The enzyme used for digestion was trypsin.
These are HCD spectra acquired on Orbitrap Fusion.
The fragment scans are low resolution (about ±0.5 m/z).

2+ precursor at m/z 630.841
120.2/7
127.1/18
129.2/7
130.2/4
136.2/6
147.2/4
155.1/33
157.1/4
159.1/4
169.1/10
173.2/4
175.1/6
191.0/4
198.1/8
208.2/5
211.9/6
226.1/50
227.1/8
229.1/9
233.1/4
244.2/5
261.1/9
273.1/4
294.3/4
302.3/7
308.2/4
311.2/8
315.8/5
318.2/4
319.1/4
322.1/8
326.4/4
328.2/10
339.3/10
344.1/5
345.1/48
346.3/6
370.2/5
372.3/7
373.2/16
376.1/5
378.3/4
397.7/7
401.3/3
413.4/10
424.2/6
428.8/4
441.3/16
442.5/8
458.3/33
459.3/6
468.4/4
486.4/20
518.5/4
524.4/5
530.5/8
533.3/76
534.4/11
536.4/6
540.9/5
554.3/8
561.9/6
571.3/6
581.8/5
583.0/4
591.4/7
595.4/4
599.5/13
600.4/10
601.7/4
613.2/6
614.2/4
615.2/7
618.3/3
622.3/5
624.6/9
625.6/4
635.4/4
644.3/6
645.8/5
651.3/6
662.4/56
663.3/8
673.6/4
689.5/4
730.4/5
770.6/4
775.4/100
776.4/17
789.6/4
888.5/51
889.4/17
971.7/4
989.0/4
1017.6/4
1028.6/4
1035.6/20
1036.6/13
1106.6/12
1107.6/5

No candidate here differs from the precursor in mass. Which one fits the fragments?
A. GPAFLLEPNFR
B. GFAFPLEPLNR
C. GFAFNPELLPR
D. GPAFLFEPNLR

Select A (GPAFLLEPNFR).

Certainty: 99%
Interpreted peaks:
y6 775.4
y4 533.3
y5 662.4
y7 888.5
b3 226.1
b2 155.1
a5 458.3
y8 1035.6
b5 486.4
a2 127.1
y6 isotope 776.4
y7 isotope 889.4
b4 373.2
y8 isotope 1036.6
y9 1106.6
y4 isotope 534.4
a3 198.1
y2 322.1
y5 isotope 663.3
immonium F 120.2
y5-18 644.3
y1 175.1
b3-18 208.2
y9 isotope 1107.6
y1-18 157.1
y8-18 1017.6
b5-18 468.4